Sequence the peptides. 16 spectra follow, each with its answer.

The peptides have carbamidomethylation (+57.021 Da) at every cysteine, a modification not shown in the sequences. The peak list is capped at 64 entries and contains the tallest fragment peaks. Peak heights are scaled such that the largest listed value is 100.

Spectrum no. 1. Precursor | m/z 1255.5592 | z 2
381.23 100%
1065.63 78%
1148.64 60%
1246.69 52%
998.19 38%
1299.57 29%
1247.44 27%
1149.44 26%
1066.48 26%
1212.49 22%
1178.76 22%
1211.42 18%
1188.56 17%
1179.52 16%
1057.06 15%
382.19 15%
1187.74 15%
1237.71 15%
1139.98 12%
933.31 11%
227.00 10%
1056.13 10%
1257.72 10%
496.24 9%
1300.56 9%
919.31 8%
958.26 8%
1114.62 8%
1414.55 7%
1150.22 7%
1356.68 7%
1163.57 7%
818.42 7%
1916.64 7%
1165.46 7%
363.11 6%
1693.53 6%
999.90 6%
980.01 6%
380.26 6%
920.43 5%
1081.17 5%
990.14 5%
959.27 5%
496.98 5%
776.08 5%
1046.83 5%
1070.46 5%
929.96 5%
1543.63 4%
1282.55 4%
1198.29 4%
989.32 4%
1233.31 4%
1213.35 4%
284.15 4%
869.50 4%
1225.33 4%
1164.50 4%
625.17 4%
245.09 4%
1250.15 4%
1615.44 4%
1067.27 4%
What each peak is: y2 +EK(+8) = 284.15; y3 +P = 381.23; y4 +D = 496.24; y5 +E = 625.17; y7 +GK(+8) = 818.42; y11 = 1299.57; y12 +D = 1414.55; y13 +E = 1543.63; y16 2+ +EGK(+8) = 933.31; y17 2+ +E = 998.19; y20 2+ +GED = 1148.64; b11 = 1211.42; b19 2+ = 1065.63; b21 2+ +PE = 1178.76; y3-H2O = 363.11; y11-NH3 = 1282.55; prec-H2O 2+ = 1246.69; prec-NH3 2+ = 1247.44; y3 iso1 = 382.19; y11 iso1 = 1300.56
Possible sequences:
1. VDGEDEEGK(+8)EDGR(+10)EEGK(+8)EDPEK(+8)	99%
From protein: A-kinase anchor protein 8-like (AKAP8L, Q9ULX6) | Position in protein: 328-349

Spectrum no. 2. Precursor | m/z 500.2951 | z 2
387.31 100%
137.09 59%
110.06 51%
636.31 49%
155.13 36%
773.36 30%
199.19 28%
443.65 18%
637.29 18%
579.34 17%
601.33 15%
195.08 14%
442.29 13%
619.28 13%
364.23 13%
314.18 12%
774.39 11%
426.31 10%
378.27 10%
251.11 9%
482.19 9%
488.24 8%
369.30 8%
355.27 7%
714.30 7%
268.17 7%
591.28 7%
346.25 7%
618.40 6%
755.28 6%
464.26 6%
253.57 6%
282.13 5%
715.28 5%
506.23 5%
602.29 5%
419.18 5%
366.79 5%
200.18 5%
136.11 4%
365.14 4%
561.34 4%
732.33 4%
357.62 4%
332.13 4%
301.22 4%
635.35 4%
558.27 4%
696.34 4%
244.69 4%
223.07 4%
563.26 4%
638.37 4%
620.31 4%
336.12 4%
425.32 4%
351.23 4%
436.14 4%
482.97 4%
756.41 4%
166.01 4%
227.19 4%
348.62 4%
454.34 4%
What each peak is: y1 +K(+8) = 155.13; y2 +L = 268.17; y3 +S = 355.27; y4 +S = 442.29; y5 +H = 579.34; y6 +G = 636.31; y7 +H = 773.36; y7 2+ = 387.31; b2 +LL = 227.19; b3 +H = 364.23; b5 +GH = 558.27; b7 +SS = 732.33; y1-H2O = 137.09; y2-NH3 = 251.11; y4-NH3 = 425.32; y5-H2O = 561.34; y6-H2O = 618.40; y6-NH3 = 619.28; y7-H2O 2+ = 378.27; b3-H2O = 346.25; b7-H2O = 714.30; a2 = 199.19; immonium H = 110.06; b3 iso1 = 365.14; y6-NH3 iso1 = 620.31; y6 iso1 = 637.29; y7 iso1 = 774.39
Possible sequences:
1. LLHGHSSLK(+8)	99%
From protein: Leucine--tRNA ligase, mitochondrial (LARS2, Q15031) | Position in protein: 320-328

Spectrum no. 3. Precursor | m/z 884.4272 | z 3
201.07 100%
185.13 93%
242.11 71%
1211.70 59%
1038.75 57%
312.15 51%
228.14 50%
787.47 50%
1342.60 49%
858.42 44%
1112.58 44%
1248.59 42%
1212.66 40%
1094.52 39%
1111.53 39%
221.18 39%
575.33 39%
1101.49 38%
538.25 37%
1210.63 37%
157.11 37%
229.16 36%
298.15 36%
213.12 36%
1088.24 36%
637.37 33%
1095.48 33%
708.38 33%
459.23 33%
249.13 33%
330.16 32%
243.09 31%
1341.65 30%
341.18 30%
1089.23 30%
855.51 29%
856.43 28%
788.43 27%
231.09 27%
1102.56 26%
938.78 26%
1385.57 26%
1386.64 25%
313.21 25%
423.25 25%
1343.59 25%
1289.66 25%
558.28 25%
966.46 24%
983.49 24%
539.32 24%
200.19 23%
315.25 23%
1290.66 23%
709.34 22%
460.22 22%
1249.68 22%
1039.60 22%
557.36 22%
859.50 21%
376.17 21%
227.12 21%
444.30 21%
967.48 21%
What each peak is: y1 +R(+10) = 185.13; y4 +LYN = 575.33; y6 +PD = 787.47; y7 +A = 858.42; y9 +NE = 1101.49; y10 +F = 1248.59; y11 +H = 1385.57; y15 2+ = 938.78; y17 2+ +AE = 1038.75; y18 2+ +V = 1088.24; b3 +DIT = 330.16; y3-H2O = 444.30; y4-H2O = 557.36; b3-H2O = 312.15; b4-H2O = 459.23; a2 = 201.07; b5-H2O or y4-NH3 = 558.28; y6 iso1 = 788.43; y7 iso1 = 859.50; y9 iso1 = 1102.56; y10 iso1 = 1249.68; y11 iso1 = 1386.64
Possible sequences:
1. DITFVAEFLTEHFNEAPDLYNR(+10)	99%
From protein: Anaphase-promoting complex subunit 4 (ANAPC4, Q9UJX5) | Position in protein: 444-465

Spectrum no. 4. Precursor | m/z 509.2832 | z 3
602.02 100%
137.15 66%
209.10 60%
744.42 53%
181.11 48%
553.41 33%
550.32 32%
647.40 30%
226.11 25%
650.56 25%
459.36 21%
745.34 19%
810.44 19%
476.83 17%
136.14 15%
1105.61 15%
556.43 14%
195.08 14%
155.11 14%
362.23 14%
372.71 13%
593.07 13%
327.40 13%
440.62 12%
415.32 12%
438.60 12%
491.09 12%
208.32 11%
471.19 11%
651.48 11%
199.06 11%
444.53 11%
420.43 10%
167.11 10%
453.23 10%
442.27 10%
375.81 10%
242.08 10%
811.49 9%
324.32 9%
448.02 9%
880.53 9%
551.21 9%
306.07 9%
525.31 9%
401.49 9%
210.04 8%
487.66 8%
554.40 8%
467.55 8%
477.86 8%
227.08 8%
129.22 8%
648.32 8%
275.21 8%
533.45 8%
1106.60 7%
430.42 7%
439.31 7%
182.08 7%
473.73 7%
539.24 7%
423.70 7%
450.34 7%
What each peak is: y1 +K(+8) = 155.11; y2 +S = 242.08; y4 +PN = 453.23; y5 +P = 550.32; y6 +P = 647.40; y7 +P = 744.42; y7 2+ = 372.71; y8 +K(+8) = 880.53; y10 +PQ = 1105.61; y10 2+ = 553.41; y11 2+ +P = 602.02; y12 2+ +P = 650.56; y1-H2O = 137.15; b2-H2O = 209.10; b3-H2O = 306.07; a2 = 199.06; b8 2+ or y8 2+ = 440.62; y5 iso1 = 551.21; y6 iso1 = 648.32; y7 iso1 = 745.34; y10 iso1 = 1106.60
Possible sequences:
1. EPPPPQK(+8)PPPPNSK(+8)	99%
From protein: Protein ENL (MLLT1, Q03111) | Position in protein: 456-469

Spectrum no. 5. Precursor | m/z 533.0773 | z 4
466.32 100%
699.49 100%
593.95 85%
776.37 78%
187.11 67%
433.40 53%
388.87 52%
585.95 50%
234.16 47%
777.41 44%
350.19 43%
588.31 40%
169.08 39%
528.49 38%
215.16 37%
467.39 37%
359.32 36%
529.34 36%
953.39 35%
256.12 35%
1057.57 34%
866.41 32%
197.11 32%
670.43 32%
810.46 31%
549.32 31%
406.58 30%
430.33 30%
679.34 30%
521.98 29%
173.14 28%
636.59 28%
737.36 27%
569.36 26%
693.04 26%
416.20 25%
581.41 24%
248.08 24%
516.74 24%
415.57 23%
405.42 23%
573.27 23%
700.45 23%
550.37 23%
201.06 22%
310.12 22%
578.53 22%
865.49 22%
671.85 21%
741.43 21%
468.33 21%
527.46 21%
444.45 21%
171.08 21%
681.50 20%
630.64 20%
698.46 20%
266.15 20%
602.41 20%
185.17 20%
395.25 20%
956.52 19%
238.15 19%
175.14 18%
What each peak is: y2 +TK(+8) = 256.12; y3 2+ +L = 185.17; y4 +P = 466.32; y5 +K(+8) = 602.41; y6 +P = 699.49; y8 +EQ = 956.52; y9 +T = 1057.57; y10 2+ +L = 585.95; y11 2+ +T = 636.59; y12 2+ +L = 693.04; y15 3+ +K(+8)PV = 573.27; b4 = 549.32; y2-H2O = 238.15; y6-H2O = 681.50; b3-H2O = 395.25; b10-H2O 2+ = 578.53; y4 iso1 = 467.39; y6 iso1 = 700.45
Possible sequences:
1. K(+8)FEK(+8)PVLTLTEQPK(+8)PLTK(+8)	99%
From protein: GATOR2 complex protein MIOS (MIOS, Q9NXC5) | Position in protein: 255-272

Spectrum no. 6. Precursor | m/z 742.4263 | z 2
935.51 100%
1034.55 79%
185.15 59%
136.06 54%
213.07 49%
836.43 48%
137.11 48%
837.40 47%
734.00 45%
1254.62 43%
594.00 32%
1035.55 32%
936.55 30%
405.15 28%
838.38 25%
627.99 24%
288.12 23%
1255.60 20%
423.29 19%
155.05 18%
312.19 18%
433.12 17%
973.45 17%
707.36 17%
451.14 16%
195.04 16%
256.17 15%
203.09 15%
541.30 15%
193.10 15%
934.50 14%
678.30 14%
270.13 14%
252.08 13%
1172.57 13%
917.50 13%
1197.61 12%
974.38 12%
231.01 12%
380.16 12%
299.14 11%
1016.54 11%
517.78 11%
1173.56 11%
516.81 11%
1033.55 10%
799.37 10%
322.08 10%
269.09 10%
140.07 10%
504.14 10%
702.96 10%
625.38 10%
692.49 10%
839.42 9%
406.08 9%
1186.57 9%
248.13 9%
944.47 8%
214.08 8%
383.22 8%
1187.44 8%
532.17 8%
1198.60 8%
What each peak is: y1 +K(+8) = 155.05; y2 +N = 269.09; y5 +VEQ = 625.38; y7 +PD = 837.40; y8 +K(+8) = 973.45; y10 +AQ = 1172.57; b2 +VI = 213.07; b3 +V = 312.19; b4 +A = 383.22; y2-NH3 = 252.08; y3-NH3 = 380.16; y11-NH3 = 1254.62; b2-H2O = 195.04; b11-H2O = 1197.61; a2 = 185.15; y7 iso1 = 838.38; y8 iso1 = 974.38; y10 iso1 = 1173.56; y11-NH3 iso1 = 1255.60
Possible sequences:
1. VIVAQK(+8)PDVEQNK(+8)	99%
From protein: Pre-mRNA-splicing factor CWC22 homolog (CWC22, Q9HCG8) | Position in protein: 653-665

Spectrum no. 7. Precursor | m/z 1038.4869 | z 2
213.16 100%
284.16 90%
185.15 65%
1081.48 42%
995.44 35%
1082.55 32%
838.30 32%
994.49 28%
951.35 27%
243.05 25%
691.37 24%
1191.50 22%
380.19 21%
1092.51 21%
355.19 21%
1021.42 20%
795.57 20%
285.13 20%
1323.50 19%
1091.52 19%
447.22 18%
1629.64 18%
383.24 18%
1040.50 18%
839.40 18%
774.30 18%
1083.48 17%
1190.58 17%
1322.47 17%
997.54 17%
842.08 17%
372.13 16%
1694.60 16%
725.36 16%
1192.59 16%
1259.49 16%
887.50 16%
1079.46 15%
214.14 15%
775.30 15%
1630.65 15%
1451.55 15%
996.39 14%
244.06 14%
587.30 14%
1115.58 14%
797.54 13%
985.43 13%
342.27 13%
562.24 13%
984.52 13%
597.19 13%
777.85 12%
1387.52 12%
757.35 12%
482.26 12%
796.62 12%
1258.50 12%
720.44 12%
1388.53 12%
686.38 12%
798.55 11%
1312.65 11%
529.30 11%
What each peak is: y3 +YEK(+8) = 447.22; y4 +D = 562.24; y5 +E = 691.37; y6 +M(ox) = 838.30; y7 +L = 951.35; y8 +Q = 1079.46; y10 +NE = 1322.47; y11 +E = 1451.55; b2 +VL = 213.16; b4 +AV = 383.24; b9 = 997.54; b14 = 1629.64; y9-NH3 = 1191.50; a2 = 185.15; a4 = 355.19; y2 or b3 = 284.16; y6 iso1 = 839.40; y9-NH3 iso1 = 1192.59; b14 iso1 = 1630.65
Possible sequences:
1. VLAVNQENEQLM(ox)EDYEK(+8)	99%
From protein: Alpha-actinin-1 (ACTN1, P12814) | Position in protein: 265-281

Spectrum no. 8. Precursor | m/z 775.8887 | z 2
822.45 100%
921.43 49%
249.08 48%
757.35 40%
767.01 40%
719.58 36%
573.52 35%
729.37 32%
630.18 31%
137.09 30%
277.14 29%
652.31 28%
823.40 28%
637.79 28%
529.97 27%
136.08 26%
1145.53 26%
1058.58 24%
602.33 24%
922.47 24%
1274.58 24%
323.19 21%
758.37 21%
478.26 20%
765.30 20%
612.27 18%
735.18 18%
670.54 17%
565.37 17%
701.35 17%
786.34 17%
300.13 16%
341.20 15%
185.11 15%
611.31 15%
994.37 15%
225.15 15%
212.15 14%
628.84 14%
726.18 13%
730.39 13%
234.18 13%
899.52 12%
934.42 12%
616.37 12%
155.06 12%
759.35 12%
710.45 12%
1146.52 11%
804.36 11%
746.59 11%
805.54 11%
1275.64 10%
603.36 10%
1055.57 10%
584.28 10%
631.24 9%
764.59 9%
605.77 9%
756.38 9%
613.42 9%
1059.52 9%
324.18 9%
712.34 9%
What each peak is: y1 +K(+8) = 155.06; y2 +G = 212.15; y3 +E = 341.20; y4 +H = 478.26; y5 +S = 565.37; y6 +S = 652.31; y7 +I = 765.30; y8 +G = 822.45; y9 +V = 921.43; y10 +H = 1058.58; y10 2+ = 529.97; y11 +S = 1145.53; y11 2+ = 573.52; y12 +E = 1274.58; y12 2+ = 637.79; y13 2+ +Y = 719.58; b2 +IY = 277.14; b5 +ESH = 630.18; b6 +V = 729.37; b7 +G = 786.34; b8 +I = 899.52; y1-H2O = 137.09; y3-H2O = 323.19; y8-H2O = 804.36; b5-H2O = 612.27; b10-H2O = 1055.57; a2 = 249.08; a5 = 602.33; a6 = 701.35; prec-H2O 2+ = 767.01; immonium Y = 136.08; b5-H2O iso1 = 613.42; b5 iso1 = 631.24; b6 iso1 = 730.39; y8 iso1 = 823.40; y9 iso1 = 922.47; y10 iso1 = 1059.52; y11 iso1 = 1146.52; y12 iso1 = 1275.64
Possible sequences:
1. IYESHVGISSHEGK(+8)	99%
From protein: 1,4-alpha-glucan-branching enzyme (GBE1, Q04446) | Position in protein: 199-212

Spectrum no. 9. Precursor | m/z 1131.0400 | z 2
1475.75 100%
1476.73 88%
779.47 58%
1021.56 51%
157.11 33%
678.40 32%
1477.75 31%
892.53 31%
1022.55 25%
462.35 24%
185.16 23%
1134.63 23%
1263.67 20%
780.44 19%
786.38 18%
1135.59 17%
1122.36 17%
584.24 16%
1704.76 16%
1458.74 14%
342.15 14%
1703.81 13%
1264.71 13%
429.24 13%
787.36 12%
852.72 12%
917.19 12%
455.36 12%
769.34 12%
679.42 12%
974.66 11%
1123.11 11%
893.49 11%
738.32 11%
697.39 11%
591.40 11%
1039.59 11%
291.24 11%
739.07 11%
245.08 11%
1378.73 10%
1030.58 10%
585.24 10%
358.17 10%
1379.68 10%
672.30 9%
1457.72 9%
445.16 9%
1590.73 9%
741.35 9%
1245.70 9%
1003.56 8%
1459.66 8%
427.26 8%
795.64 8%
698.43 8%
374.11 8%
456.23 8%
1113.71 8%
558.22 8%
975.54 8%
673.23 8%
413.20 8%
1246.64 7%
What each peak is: y2 +K(+8)K(+8) = 291.24; y4 +GN = 462.35; y5 +E = 591.40; y6 +S = 678.40; y7 +T = 779.47; y8 +I = 892.53; y9 +E = 1021.56; y10 +I = 1134.63; y11 +E = 1263.67; y12 +D = 1378.73; y13 +P = 1475.75; y13 2+ = 738.32; y14 2+ +N = 795.64; y16 +GG = 1703.81; y16 2+ = 852.72; y17 2+ +E = 917.19; y18 2+ +D = 974.66; b2 +AI = 185.16; b4 +ED = 429.24; b5 +E = 558.22; b7 +GG = 672.30; b8 +N = 786.38; y9-H2O = 1003.56; y11-H2O = 1245.70; y13-H2O = 1457.72; y13-NH3 = 1458.74; b8-NH3 = 769.34; a2 = 157.11; prec-H2O 2+ = 1122.36; y6 iso1 = 679.42; y7 iso1 = 780.44; y8 iso1 = 893.49; y9 iso1 = 1022.55; y10 iso1 = 1135.59; y11 iso1 = 1264.71; y12 iso1 = 1379.68; y13-NH3 iso1 = 1459.66; y13 iso1 = 1476.73; y16 iso1 = 1704.76
Possible sequences:
1. AIEDEGGNPDEIEITSEGNK(+8)K(+8)	99%
From protein: Scaffold attachment factor B1 (SAFB, Q15424) | Position in protein: 64-84

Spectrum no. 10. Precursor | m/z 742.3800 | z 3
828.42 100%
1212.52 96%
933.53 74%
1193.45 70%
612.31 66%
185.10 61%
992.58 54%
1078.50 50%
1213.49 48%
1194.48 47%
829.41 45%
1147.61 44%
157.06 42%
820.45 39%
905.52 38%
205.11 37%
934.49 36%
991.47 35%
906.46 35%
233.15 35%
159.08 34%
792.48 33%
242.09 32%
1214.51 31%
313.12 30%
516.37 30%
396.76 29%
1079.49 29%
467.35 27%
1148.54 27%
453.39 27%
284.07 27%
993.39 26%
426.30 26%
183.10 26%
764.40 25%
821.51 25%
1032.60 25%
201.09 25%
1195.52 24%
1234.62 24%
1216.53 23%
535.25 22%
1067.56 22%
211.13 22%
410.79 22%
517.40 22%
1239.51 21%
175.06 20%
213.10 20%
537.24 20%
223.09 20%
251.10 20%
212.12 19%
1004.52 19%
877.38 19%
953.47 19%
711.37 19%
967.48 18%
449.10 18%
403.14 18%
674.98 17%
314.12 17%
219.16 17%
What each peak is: y1 +R(+10) = 185.10; y2 +Q = 313.12; y2 2+ = 157.06; y3 +L = 426.30; y4 +W = 612.31; y6 +SE = 828.42; y7 +Y = 991.47; y8 +S = 1078.50; y9 +D = 1193.45; y15 2+ = 992.58; b2 +LQ = 242.09; b4 +ER(+10) = 537.24; b6 +PW = 820.45; b6 2+ = 410.79; b7 +L = 933.53; b7 2+ = 467.35; b8 +V = 1032.60; b9 +D = 1147.61; b10 +S = 1234.62; immonium W = 159.08; b6 iso1 = 821.51; y6 iso1 = 829.41; b7 iso1 = 934.49; y8 iso1 = 1079.49; b9 iso1 = 1148.54; y9 iso1 = 1194.48
Possible sequences:
1. LQER(+10)PWLVDSYSEWLQR(+10)	99%
From protein: 4'-phosphopantetheine phosphatase (PANK4, Q9NVE7) | Position in protein: 593-609

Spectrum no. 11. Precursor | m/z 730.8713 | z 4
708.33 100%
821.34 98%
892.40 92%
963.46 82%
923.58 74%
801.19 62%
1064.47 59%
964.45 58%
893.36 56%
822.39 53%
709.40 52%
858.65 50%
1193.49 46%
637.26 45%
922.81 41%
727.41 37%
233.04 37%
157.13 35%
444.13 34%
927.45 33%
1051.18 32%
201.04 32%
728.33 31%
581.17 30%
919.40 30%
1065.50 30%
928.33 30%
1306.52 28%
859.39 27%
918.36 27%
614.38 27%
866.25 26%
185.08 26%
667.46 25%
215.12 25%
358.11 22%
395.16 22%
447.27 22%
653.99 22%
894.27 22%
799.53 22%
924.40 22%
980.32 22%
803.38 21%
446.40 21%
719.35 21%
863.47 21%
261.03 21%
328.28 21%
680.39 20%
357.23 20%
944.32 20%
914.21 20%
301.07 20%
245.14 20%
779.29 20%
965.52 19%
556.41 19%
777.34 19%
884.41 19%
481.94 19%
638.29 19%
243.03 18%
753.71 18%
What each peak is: y3 +MAK(+8) = 357.23; y4 +S = 444.13; y6 +GI = 614.38; y7 +L = 727.41; y9 +EA = 927.45; y10 +H = 1064.47; y11 +E = 1193.49; y12 +L = 1306.52; y12 2+ = 653.99; y14 2+ +FF = 801.19; y15 2+ +D = 858.65; b4 = 395.16; b6 +LE = 637.26; b8 +AL = 821.34; b9 +A = 892.40; b10 +A = 963.46; b8-H2O = 803.38; b7 or b19 3+ = 708.33; y16 2+ or b26 3+ = 922.81; b6 iso1 = 638.29; b8 iso1 = 822.39; b9 iso1 = 893.36; b10 iso1 = 964.45; y10 iso1 = 1065.50
Possible sequences:
1. AADHLEALAAIEDFFLEHEALGISMAK(+8)	99%
From protein: Translation initiation factor eIF2B subunit epsilon (EIF2B5, Q13144) | Position in protein: 639-665

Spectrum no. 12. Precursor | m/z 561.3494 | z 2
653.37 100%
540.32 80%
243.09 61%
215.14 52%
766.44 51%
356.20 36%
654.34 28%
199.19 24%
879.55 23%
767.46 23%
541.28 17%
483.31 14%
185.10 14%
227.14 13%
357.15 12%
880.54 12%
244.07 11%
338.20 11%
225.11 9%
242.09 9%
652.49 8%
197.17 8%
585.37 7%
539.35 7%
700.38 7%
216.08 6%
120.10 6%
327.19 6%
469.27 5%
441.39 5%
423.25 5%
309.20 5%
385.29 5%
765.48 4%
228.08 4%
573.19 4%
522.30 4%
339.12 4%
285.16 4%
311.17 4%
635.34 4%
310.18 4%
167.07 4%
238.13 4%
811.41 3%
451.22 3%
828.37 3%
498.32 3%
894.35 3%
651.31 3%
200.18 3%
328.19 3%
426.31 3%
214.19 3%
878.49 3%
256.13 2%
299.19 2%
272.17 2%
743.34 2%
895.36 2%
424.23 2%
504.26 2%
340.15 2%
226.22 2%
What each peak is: y1 +R(+10) = 185.10; y2 +A = 256.13; y3 +A = 327.19; y4 +V = 426.31; y5 +G = 483.31; y5 2+ = 242.09; y6 +G = 540.32; y7 +I = 653.37; y8 +I = 766.44; y9 +L = 879.55; b2 +EL = 243.09; b3 +L = 356.20; b4 +I = 469.27; y1-H2O = 167.07; y2-H2O = 238.13; y3-H2O = 309.20; y6-H2O = 522.30; y7-H2O = 635.34; b2-H2O = 225.11; b3-H2O = 338.20; b4-H2O = 451.22; a2 = 215.14; b3 iso1 = 357.15; y6 iso1 = 541.28; y7 iso1 = 654.34; y8 iso1 = 767.46; y9 iso1 = 880.54
Possible sequences:
1. ELLIIGGVAAR(+10)	99%
From protein: ATP-dependent RNA helicase DDX1 (DDX1, Q92499) | Position in protein: 320-330

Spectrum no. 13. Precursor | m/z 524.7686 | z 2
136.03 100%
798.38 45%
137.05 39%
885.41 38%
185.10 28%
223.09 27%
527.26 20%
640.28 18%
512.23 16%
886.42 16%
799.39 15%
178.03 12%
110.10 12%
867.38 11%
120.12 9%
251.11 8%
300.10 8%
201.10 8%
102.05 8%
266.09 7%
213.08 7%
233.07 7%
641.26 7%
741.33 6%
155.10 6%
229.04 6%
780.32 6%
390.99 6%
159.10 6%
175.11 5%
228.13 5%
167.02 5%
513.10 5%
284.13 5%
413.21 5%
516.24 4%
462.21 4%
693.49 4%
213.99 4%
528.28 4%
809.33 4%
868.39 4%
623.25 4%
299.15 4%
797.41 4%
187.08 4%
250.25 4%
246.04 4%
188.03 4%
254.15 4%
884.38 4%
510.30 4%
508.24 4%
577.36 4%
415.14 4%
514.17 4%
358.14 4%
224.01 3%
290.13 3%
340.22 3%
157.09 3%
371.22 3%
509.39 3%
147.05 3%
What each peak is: y1 +R(+10) = 185.10; y2 +D = 300.10; y3 +L = 413.21; y4 +N = 527.26; y5 +L = 640.28; y6 +T = 741.33; y7 +G = 798.38; y8 +S = 885.41; b2 +YS = 251.11; y1-H2O = 167.02; y4-NH3 = 510.30; y5-NH3 = 623.25; y7-H2O = 780.32; y8-H2O = 867.38; b2-H2O = 233.07; b3-H2O = 290.13; a2 = 223.09; y4 iso1 = 528.28; y5 iso1 = 641.26; y7 iso1 = 799.39; y8 iso1 = 886.42
Possible sequences:
1. YSGTLNLDR(+10)	99%
From protein: Fatty acid synthase (FASN, P49327) | Position in protein: 1996-2004

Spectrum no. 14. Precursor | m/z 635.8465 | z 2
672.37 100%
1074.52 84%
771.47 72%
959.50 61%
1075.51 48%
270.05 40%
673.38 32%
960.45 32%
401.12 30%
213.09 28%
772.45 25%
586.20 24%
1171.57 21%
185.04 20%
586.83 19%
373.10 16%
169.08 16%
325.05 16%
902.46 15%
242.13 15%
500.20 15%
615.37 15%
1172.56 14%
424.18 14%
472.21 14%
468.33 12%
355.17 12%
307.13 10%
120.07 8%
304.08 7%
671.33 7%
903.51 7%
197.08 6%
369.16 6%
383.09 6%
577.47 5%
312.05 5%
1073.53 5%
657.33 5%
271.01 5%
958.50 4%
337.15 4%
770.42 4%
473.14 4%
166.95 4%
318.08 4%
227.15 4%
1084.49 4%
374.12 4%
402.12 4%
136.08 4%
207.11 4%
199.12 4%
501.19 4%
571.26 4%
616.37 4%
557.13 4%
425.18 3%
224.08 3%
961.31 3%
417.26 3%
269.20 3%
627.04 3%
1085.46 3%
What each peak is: y1 +R(+10) = 185.04; y2 +G = 242.13; y3 +I = 355.17; y4 +I = 468.33; y5 +F = 615.37; y6 +G = 672.37; y7 +V = 771.47; y8 +M = 902.46; y9 +G = 959.50; y10 +D = 1074.52; y11 +P = 1171.57; y11 2+ = 586.20; b2 +VP = 197.08; b3 +D = 312.05; b4 +G = 369.16; b5 +M = 500.20; y2-H2O = 224.08; y3-H2O = 337.15; a2 = 169.08; a5 = 472.21; a6 = 571.26; immonium F = 120.07; b5 iso1 = 501.19; y5 iso1 = 616.37; y6 iso1 = 673.38; y7 iso1 = 772.45; y8 iso1 = 903.51; y9 iso1 = 960.45; y10 iso1 = 1075.51; y11 iso1 = 1172.56
Possible sequences:
1. VPDGMVGFIIGR(+10)	99%
From protein: Far upstream element-binding protein 1 (FUBP1, Q96AE4) | Position in protein: 107-118

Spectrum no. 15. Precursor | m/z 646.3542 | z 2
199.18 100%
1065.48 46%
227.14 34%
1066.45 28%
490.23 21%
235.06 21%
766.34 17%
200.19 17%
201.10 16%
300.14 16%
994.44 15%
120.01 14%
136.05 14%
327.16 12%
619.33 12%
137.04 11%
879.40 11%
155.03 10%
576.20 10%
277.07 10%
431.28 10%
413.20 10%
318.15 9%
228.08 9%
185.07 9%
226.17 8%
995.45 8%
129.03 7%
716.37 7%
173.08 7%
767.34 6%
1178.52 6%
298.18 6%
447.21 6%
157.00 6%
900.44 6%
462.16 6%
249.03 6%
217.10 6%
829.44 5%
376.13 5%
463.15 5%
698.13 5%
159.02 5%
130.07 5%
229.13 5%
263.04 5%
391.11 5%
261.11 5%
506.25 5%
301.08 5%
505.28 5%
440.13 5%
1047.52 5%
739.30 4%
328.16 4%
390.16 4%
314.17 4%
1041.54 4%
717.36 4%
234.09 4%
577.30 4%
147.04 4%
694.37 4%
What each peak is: y1 +K(+8) = 155.03; y2 +A = 226.17; y3 +T = 327.16; y4 +Y = 490.23; y5 +E = 619.33; y6 +F = 766.34; y7 +I = 879.40; y8 +D = 994.44; y9 +A = 1065.48; y10 +I = 1178.52; b2 +II = 227.14; b3 +A = 298.18; b4 +D = 413.20; y7-H2O 2+ = 431.28; y9-H2O = 1047.52; a2 = 199.18; immonium F = 120.01; immonium Y = 136.05; y6 iso1 = 767.34; y8 iso1 = 995.45
Possible sequences:
1. IIADIFEYTAK(+8)	99%
From protein: Methylmalonyl-CoA mutase, mitochondrial (MMUT, P22033) | Position in protein: 241-251

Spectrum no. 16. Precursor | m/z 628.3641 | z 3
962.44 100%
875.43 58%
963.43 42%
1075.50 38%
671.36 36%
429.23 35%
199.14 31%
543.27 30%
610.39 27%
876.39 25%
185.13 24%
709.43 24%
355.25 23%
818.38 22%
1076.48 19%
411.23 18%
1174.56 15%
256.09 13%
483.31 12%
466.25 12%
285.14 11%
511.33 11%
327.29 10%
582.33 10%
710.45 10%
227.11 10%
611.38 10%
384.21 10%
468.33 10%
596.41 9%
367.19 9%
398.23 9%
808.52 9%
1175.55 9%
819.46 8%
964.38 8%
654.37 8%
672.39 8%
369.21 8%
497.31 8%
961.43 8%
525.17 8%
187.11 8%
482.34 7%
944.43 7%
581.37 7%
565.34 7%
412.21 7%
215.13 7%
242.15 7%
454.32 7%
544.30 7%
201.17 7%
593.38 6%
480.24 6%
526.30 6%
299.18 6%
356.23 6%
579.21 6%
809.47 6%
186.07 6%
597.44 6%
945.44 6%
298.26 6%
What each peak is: y1 +R(+10) = 185.13; y3 +PF = 429.23; y3 2+ = 215.13; y4 +N = 543.27; y5 +Q = 671.36; y6 +F = 818.38; y7 +G = 875.43; y8 +S = 962.44; y9 +L = 1075.50; y10 +V = 1174.56; b2 +IL = 227.11; b3 +Q = 355.25; b5 +GV = 511.33; b6 +V = 610.39; b7 +V = 709.43; b8 +V = 808.52; y3-H2O = 411.23; y5-NH3 = 654.37; y8-H2O = 944.43; b6-NH3 = 593.38; a2 = 199.14; a4 = 384.21; a5 = 483.31; b3 iso1 = 356.23; y4 iso1 = 544.30; b6 iso1 = 611.38; y5 iso1 = 672.39; b7 iso1 = 710.45; b8 iso1 = 809.47; y6 iso1 = 819.46; y7 iso1 = 876.39; y8 iso1 = 963.43; y9 iso1 = 1076.48; y10 iso1 = 1175.55
Possible sequences:
1. ILQGVVVVLSGFQNPFR(+10)	99%
From protein: DNA repair protein XRCC1 (XRCC1, P18887) | Position in protein: 319-335

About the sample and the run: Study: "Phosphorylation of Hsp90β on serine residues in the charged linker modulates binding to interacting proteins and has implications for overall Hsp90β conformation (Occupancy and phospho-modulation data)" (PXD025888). Derived from Homo sapiens. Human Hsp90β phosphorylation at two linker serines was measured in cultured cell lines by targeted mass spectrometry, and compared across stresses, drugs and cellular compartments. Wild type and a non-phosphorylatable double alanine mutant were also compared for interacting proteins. Measured on Orbitrap Fusion. Expect fragment mass errors of up to 0.5 m/z.